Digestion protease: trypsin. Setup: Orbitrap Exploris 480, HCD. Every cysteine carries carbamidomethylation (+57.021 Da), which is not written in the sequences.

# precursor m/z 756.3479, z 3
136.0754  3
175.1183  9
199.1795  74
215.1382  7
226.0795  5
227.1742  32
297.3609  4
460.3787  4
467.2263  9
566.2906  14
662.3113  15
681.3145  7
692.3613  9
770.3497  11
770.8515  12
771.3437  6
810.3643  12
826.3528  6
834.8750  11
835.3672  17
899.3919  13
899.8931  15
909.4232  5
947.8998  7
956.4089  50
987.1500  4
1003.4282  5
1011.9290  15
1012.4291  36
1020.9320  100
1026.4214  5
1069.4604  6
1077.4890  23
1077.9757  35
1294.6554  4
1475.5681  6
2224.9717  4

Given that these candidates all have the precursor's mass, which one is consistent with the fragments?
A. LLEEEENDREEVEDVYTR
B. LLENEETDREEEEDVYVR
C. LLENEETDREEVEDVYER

Candidate C.

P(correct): 0.99
Fragment annotation: {"y(16)++": 1020.9320, "a(2)": 199.1795, "y(15)++": 956.4089, "y(16)-NH3++": 1012.4291, "b(2)": 227.1742, "y(17)++": 1077.4890, "y(14)++ isotope": 899.8931, "y(16)-H2O++": 1011.9290, "y(10)++": 662.3113, "y(4)": 566.2906, "y(14)++": 899.3919, "y(6)": 810.3643, "y(12)++ isotope": 770.8515, "y(12)++": 770.3497, "y(13)++": 834.8750, "y(1)": 175.1183, "y(3)": 467.2263, "y(5)": 681.3145, "y(15)-NH3++": 947.8998, "y(13)-NH3++": 826.3528, "y(7)": 909.4232, "imm(Y)": 136.0754}